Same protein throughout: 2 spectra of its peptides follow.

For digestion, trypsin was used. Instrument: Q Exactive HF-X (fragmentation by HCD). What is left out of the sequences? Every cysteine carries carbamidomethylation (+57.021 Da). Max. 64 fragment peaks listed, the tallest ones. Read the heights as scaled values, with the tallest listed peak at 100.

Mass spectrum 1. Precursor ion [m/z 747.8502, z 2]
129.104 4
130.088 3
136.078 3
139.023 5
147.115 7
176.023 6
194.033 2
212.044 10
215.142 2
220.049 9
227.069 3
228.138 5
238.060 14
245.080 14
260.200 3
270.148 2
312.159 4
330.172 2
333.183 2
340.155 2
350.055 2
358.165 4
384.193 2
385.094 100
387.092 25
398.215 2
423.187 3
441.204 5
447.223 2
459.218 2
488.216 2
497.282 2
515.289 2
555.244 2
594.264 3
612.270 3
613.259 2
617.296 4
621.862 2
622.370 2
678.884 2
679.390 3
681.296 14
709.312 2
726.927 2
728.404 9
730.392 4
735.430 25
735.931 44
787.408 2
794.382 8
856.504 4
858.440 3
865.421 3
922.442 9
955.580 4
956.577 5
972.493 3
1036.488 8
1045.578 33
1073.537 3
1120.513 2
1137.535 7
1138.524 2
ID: EDITNGAISM[Oxidation]NGEK [0.99]
Interpreted peaks: 147.115: y1, 333.183: y3, 447.223: y4, 594.264: y5, 681.296: y6, 794.382: y7, 865.421: y8, 922.442: y9, 1036.488: y10, 1137.535: y11, 245.080: b2, 358.165: b3, 459.218: b4, 129.104: y1-H2O, 130.088: y1-NH3, 858.440: y9-CH4SO, 972.493: y10-CH4SO, 1073.537: y11-CH4SO, 1120.513: y11-NH3, 617.296: y12-NH3²⁺, 227.069: b2-H2O, 340.155: b3-H2O, 441.204: b4-H2O, 555.244: b5-H2O, 612.270: b6-H2O, 613.259: b6-NH3, 330.172: a3

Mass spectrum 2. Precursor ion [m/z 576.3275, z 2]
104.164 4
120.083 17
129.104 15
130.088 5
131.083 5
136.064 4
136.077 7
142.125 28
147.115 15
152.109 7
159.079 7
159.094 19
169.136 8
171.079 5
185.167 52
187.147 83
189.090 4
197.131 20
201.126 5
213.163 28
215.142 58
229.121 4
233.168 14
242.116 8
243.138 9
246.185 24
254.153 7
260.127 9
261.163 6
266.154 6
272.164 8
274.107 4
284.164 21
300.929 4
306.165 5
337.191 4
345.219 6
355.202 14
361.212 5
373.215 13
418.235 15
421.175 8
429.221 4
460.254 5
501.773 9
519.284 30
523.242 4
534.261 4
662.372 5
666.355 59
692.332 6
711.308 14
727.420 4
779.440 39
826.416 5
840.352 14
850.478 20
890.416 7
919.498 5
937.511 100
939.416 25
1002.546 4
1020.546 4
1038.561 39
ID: ITSALFTGDVK [0.99]
Interpreted peaks: 147.115: y1, 246.185: y2, 361.212: y3, 418.235: y4, 519.284: y5, 666.355: y6, 779.440: y7, 850.478: y8, 937.511: y9, 1038.561: y10, 215.142: b2, 373.215: b4, 129.104: y1-H2O, 130.088: y1-NH3, 919.498: y9-H2O, 460.254: y9-H2O²⁺, 1020.546: y10-H2O, 197.131: b2-H2O, 284.164: b3-H2O, 355.202: b4-H2O, 187.147: a2, 345.219: a4, 131.083: internal SA-CO, 159.079: internal SA, 171.079: internal TS-H2O, 189.090: internal TS, 233.168: internal LF-CO, 242.116: internal TSA-H2O, 254.153: internal SAL-H2O, 260.127: internal TSA, 261.163: internal LF, 272.164: internal SAL, 274.107: internal TGD, 421.175: internal FTGD, 120.083: immonium F
Likely interfering peptide: VIVEGMNMMK, 2+, precursor 576.29. Ions: 213.163: b2, 523.242: y4, 711.308: y6, 840.352: y7, 939.416: y8

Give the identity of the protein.
Tyrosine--tRNA ligase (tyrS, A0AAW9JQI6, Carnobacterium maltaromaticum).

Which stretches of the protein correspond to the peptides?
ITSALFTGDVK (318-328), EDITNGAISMNGEK (372-385).

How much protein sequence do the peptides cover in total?
6% of the protein: 25 of 419 residues.